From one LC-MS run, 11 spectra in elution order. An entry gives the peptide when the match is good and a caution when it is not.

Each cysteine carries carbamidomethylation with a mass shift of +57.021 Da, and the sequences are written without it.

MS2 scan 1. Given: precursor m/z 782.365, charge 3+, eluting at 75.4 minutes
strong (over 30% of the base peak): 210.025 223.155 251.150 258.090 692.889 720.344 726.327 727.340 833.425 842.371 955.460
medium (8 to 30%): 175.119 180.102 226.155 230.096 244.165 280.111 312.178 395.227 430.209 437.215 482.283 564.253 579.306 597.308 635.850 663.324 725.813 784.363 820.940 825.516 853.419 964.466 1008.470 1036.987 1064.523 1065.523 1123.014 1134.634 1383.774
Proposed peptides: {"VGN[Deamidated]GGTYRGPTSMTMLGVTCQR at M+1": "fairly confident, 90%"}
Interpreted peaks: y1 (175.119); y4 (564.253); y5 (663.324); y6 (720.344); y7 (833.425); y8 (964.466); y18 2+ (1008.470); y19 2+ (1036.987); y9 (1065.523); y21 2+ (1123.014)

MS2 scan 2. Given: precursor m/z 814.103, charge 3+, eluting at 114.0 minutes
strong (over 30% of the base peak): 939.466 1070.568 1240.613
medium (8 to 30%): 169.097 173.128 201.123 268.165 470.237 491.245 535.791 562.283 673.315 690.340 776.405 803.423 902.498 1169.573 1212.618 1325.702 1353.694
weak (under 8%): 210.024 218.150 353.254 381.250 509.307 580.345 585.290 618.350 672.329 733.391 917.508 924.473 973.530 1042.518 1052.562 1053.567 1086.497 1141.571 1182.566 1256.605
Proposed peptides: {"QNTPRPVYMVAIPAVIQAGSEAK": "fairly confident, 90%"}
Interpreted peaks: int PA (169.097); y2-NH3 (201.123); y2 (218.150); int PAV (268.165); int VAIP (381.250); b8-NH3 2+ (470.237); y5 (491.245); int PAVIQ (509.307); y11 2+ (535.791); y6 (562.283); int PAVIQA (580.345); b10-NH3 2+ (585.290); y7-H2O (672.329); y7-NH3 (673.315); y7 (690.340); b7-NH3 (776.405); y8 (803.423); y9 (902.498); b8-NH3 (939.466); y10 (973.530); y11-H2O (1052.562); y11-NH3 (1053.567); y11 (1070.568); b10-NH3 (1169.573); b11-NH3 (1240.613); b12-NH3 (1353.694)

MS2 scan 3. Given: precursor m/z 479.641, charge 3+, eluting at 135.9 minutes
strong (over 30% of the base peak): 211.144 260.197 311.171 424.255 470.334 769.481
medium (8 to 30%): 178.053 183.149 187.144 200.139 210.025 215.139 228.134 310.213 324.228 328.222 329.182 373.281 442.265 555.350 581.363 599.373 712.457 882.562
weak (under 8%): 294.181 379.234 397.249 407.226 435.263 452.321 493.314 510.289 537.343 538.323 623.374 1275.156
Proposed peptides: {"NLTLLLGLEPLLK": "confident, 99%"}
Interpreted peaks: int PL-CO (183.149); y3 2+ (187.144); a2 (200.139); int PL (211.144); int LT (215.139); b2 (228.134); y2 (260.197); int LTL-H2O (310.213); b3-H2O (311.171); int PLL (324.228); int LTL (328.222); b3 (329.182); y3 (373.281); b4-H2O (424.255); b4 (442.265); y4-H2O (452.321); y4 (470.334); b5-H2O (537.343); b5-NH3 (538.323); b5 (555.350); y5-H2O (581.363); y5 (599.373); y6 (712.457); y7 (769.481); y8 (882.562)

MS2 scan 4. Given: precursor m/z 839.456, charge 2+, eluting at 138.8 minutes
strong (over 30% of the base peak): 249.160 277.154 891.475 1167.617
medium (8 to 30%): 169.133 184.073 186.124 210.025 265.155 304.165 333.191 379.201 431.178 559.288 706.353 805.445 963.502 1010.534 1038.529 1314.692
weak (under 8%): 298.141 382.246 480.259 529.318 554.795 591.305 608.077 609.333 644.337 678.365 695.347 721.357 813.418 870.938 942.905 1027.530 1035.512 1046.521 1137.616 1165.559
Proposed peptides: {"YLFGKPVTGFGFVVF": "leaning, 80%"}
Interpreted peaks: int GK (186.124); a2 (249.160); y2 (265.155); b2 (277.154); int GFV (304.165); int FGK (333.191); int GKPV (382.246); int PVTGFG (559.288); b5 (609.333); b7 (805.445); b11 (1167.617); b12 (1314.692)

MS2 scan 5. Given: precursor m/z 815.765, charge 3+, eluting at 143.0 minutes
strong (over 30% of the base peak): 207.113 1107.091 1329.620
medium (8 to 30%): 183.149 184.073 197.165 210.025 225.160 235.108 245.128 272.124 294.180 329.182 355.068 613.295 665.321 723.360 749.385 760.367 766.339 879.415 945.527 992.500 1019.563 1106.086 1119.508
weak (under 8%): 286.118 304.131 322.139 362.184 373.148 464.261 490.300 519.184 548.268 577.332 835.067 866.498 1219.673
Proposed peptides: {"SFSSFSALRPFLIILW[Dioxidation]SDQAK": "tentative, 40%"}
Interpreted peaks: a2 (207.113); b2 (235.108); int PF (245.128); b3-H2O (304.131); b3 (322.139); y3-NH3 (329.182); y5 (548.268); y6 (766.339); y14 2+ (866.498); y7 (879.415); y16 2+ (945.527); y8 (992.500); y19 2+ (1106.086)

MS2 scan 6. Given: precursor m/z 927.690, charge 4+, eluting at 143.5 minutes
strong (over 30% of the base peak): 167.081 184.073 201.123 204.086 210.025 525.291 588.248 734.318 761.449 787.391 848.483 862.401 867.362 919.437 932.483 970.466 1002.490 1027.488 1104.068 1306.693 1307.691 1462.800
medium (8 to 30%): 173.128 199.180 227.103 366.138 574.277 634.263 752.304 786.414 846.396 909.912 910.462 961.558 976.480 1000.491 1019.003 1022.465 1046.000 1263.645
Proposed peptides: {"CQTQYAFDSPSAVADAMGGSLSGVMDVLSPEFIKK at M+1": "tentative, 60%"}
Interpreted peaks: b6 (752.304); y6 (761.449); y7 (848.483); y18 2+ (932.483); y8 (961.558); y11 (1306.693); y11 13C (1307.691); y13 (1462.800)

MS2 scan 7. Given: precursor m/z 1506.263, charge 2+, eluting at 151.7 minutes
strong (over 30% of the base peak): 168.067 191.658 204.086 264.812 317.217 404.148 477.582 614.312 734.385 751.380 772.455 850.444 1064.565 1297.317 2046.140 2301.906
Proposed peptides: {"WAITAAHVVDGYEESTLTFFGGLIDGIK at M+1": "tentative, 60%"}
Interpreted peaks: y3 (317.217); b7 (751.380); y8 (772.455); b8 (850.444); b10 (1064.565)

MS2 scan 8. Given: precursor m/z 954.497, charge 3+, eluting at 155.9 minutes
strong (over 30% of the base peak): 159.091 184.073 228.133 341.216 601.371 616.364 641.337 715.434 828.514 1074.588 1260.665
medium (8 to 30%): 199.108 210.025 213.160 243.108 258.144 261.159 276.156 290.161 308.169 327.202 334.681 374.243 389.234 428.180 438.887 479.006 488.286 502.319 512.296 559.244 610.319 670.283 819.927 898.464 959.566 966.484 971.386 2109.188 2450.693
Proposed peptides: {"LVQFLLSNP[Oxidation]TNDGGQWDMLVNLIEK at M+1": "fairly confident, 85%"}
Interpreted peaks: immonium W (159.091); b2 (213.160); int VQ (228.133); int GGQ (243.108); y2-H2O (258.144); int FL (261.159); y2 (276.156); int LVN (327.202); b3 (341.216); int FLL (374.243); y3 (389.234); b4 (488.286); y4 (502.319); b5 (601.371); y5 (616.364); y6 (715.434); y7 (828.514); y8 (959.566); y9 (1074.588); y10 (1260.665)

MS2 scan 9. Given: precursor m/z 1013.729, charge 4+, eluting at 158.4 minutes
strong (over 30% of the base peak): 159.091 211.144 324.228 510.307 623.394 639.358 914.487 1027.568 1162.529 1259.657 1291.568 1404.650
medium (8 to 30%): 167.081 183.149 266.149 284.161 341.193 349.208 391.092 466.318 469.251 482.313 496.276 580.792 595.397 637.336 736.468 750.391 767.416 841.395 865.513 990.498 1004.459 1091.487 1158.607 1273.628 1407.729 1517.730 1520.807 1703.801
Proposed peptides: {"SSPSVLFTHYTNLYCDDTWENLFTMLFQGLQGHK at M+2": "tentative, 55%"}
Interpreted peaks: immonium W (159.091); int PSV-H2O (266.149); int PSV (284.161); y3 (341.193); int CDD (391.092); y4 (469.251); y6 (639.358); y7-NH3 (750.391); y7 (767.416); y8 (914.487); y9 (1027.568); y10 (1158.607); y11 (1259.657)

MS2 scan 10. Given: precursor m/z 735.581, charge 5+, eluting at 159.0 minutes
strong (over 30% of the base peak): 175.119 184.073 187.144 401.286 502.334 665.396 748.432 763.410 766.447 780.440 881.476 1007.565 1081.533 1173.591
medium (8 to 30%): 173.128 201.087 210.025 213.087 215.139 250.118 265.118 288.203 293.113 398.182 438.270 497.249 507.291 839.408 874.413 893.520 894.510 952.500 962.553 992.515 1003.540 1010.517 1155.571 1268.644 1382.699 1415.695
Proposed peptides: {"LPWNVGLLNYETIAEETVSKEIYEDTYTLLR at M+1": "fairly confident, 90%"}
Interpreted peaks: y1 (175.119); int TI-CO (187.144); int AE (201.087); int TI (215.139); int TY (265.118); y2 (288.203); int YE (293.113); int PWN (398.182); y3 (401.286); y8-NH3 2+ (497.249); y4 (502.334); y5 (665.396); y6-H2O (748.432); b7-NH3 (763.410); y6 (766.447); b7 (780.440); y7 (881.476); b8 (893.520); b9 (1007.565); y8 (1010.517); y9-H2O (1155.571); y10-H2O (1268.644); b12-H2O (1382.699); y11 (1415.695)

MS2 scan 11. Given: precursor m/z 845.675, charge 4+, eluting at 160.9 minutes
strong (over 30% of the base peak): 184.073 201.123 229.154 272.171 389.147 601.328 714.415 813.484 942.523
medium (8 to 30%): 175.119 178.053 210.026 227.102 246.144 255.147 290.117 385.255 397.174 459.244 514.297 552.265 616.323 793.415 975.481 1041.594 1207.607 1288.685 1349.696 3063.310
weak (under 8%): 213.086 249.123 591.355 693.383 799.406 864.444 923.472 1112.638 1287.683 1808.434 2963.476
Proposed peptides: {"DLCPDTTPPIEDQIAKEVEN[Deamidated]AVEVISEIPR at M+1": "tentative, 40%", "DLCPDTTPPIEDQIAKEVENAVEVISEIPR at M+2": "doubtful, 35%", "DLCPDTTPPIEDQ[Deamidated]IAKEVENAVEVISEIPR at M+1": "doubtful, 10%"}
The 1 Da shift has two readings: isotope or deamidation.
Interpreted peaks for the first candidate: y1 (175.119); a2 (201.123); int PD (213.086); y2-NH3 (255.147); y2 (272.171); y3 (385.255); b3 (389.147); y4 (514.297); int PPIED (552.265); y5 (601.328); y6 (714.415); y7 (813.484); y8 (942.523); y9 (1041.594); y10 (1112.638); y23 2+ (1288.685)

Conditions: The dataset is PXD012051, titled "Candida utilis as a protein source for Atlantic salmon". Sampled organism(s): Salmo salar. Protein digestion was performed with trypsin. MS/MS acquired on Q Exactive.